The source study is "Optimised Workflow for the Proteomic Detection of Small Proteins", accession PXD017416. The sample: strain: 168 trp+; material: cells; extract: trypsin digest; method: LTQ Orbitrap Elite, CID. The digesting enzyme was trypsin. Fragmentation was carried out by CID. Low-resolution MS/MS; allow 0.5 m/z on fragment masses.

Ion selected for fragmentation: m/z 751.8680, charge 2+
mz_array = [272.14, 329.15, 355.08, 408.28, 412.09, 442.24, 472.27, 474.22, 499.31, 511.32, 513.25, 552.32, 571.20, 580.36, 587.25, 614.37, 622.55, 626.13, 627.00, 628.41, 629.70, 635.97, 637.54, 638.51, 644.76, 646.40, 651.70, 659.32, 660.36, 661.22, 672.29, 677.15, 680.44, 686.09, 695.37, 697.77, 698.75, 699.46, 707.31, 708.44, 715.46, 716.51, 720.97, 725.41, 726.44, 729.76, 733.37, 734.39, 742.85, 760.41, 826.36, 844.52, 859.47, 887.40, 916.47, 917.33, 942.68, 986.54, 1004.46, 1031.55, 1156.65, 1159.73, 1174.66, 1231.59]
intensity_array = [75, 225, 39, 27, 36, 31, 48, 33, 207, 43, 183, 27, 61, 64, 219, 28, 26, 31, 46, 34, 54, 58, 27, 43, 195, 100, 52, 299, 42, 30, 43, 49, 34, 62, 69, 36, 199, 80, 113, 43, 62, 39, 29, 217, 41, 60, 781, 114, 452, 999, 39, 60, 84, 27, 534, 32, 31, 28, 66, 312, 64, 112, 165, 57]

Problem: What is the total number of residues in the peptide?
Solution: Length: 14 residues.

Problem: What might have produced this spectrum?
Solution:
#1 LTEQDGVTC(cam)GLGPR	99%

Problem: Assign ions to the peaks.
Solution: 272.14 = y2, 329.15 = y3, 442.24 = y4, 472.27 = b4, 499.31 = y5, 580.36 = y11++, 587.25 = b5, 644.76 = y12++, 659.32 = y6, 660.36 = y6 M+1, 695.37 = y13++, 725.41 = b7-H2O, 742.85 = parent-H2O++, 760.41 = y7, 826.36 = b8-H2O, 844.52 = b8, 859.47 = y8, 916.47 = y9, 917.33 = y9 M+1, 986.54 = b9-H2O, 1004.46 = b9, 1031.55 = y10, 1156.65 = b11-H2O, 1159.73 = y11, 1174.66 = b11, 1231.59 = b12

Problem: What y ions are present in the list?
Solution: y2, y3, y4, y5, y6, y7, y8, y9, y10, y11, y12 and y13.

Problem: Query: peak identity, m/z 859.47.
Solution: m/z 859.47 is identified as y8, representing the last 8 residues (VTCGLGPR), charge 1+.

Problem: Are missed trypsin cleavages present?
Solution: Missed cleavages: none.